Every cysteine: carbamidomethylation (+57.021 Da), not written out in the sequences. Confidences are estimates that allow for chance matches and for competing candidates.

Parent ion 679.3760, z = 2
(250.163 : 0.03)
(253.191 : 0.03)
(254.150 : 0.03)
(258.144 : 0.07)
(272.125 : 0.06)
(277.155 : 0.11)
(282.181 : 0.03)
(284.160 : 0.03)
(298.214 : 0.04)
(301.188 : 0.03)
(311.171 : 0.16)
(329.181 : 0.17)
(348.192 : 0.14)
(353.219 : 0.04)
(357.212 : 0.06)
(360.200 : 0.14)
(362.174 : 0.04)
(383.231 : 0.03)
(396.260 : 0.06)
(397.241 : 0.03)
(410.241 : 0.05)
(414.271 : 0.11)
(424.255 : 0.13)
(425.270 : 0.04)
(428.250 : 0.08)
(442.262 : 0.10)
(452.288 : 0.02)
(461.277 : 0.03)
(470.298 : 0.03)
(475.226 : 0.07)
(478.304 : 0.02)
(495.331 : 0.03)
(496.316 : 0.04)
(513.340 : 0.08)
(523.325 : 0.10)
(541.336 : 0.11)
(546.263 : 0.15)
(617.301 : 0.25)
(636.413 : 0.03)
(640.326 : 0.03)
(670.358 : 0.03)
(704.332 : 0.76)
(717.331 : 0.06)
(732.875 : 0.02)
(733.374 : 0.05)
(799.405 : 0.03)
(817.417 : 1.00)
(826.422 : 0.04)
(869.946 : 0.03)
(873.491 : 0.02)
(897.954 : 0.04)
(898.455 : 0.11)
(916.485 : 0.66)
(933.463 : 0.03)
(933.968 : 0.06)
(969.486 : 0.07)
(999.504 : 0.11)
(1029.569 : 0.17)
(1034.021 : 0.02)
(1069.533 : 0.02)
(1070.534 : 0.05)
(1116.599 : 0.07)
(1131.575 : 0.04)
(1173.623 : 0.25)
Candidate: ALGSLVLSAADANR 99%
Modified residues: none | Chemical formula: C57H100N18O20 | Precursor error: +1.0 ppm | Explained intensity: 71% | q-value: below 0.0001 | Source protein: Methylenetetrahydrofolate--tRNA-(uracil-5-)-methyltransferase TrmFO (trmFO, Q9S449) | Protein positions: 77-90 | Precursor neutral mass: 1356.737 Da
Peak labels: 258.14 = LGS internal | 301.19 = a4 | 311.17 = b4-18 | 329.18 = b4 | 357.21 = GSLV internal | 360.20 = y3 | 414.27 = a5 | 424.26 = b5-18 | 442.26 = b5 | 475.23 = y4 | 513.34 = a6 | 523.33 = b6-18 | 541.34 = b6 | 546.26 = y5 | 617.30 = y6 | 636.41 = b7-18 | 704.33 = y7 | 799.41 = y8-18 | 817.42 = y8 | 916.49 = y9 | 1029.57 = y10 | 1116.60 = y11 | 1173.62 = y12
Probable co-eluting peptide: LYALLAEAAGSSVSVAHAPGKPGEQMR, charge 4, m/z 678.35; its peaks: 277.16 = b2 | 348.19 = b3 | 461.28 = b4 | 717.33 = y6 | 999.50 = y9

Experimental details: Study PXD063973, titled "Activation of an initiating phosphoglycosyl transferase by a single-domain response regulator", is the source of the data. In terms of species, the sample is from Myxococcus xanthus DK 1622. Sample details: strain: DK1622 background; material: cells. The peptides come from proteins digested with trypsin. The mass spectrometer used was Orbitrap Exploris 480, with HCD as the fragmentation method.